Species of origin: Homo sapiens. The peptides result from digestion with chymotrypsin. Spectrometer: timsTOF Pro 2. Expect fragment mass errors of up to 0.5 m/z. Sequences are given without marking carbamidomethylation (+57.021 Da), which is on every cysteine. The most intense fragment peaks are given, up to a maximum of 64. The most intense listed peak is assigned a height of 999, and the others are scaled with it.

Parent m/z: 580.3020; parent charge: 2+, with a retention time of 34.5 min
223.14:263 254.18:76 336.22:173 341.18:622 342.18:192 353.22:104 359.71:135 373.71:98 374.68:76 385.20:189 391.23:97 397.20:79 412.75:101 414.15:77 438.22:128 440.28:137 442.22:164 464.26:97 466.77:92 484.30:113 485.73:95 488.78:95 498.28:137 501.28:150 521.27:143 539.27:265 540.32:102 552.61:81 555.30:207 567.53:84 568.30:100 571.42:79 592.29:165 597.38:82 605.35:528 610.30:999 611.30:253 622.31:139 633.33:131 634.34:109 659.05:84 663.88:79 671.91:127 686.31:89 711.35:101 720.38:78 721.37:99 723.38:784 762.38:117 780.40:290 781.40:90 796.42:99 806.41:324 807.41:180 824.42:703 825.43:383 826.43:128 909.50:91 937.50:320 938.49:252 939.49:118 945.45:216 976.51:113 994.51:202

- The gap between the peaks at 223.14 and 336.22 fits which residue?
  The peaks are 113.08 apart, matching leucine or isoleucine (L/I) with residue mass 113.08.

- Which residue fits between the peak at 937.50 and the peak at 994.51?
  They sit 57.01 apart, and that matches glycine (G) (residue mass 57.02).

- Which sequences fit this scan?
  LTPQDPTALGF
Estimated probability: 99%

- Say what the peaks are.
  223.14 = y2 | 336.22 = y3 | 440.28 = b4 | 555.30 = b5 | 571.42 = parent-H2O²⁺ | 605.35 = y6 | 720.38 = y7 | 806.41 = b8-H2O | 824.42 = b8 | 825.43 = b8 13C | 937.50 = b9 | 945.45 = y9 | 976.51 = b10-H2O | 994.51 = b10

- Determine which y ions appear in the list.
  y2, y3, y6, y7 and y9.

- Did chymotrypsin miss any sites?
  The missed-cleavage count is 2, with no cut after L1 and L9.

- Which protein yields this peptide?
  Purkinje cell protein 2 homolog (PCP2, Q8IVA1), residues 113 to 123.

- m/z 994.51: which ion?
  The peak at m/z 994.51 belongs to b10, i.e. the first 10 residues (LTPQDPTALG), charge 1+.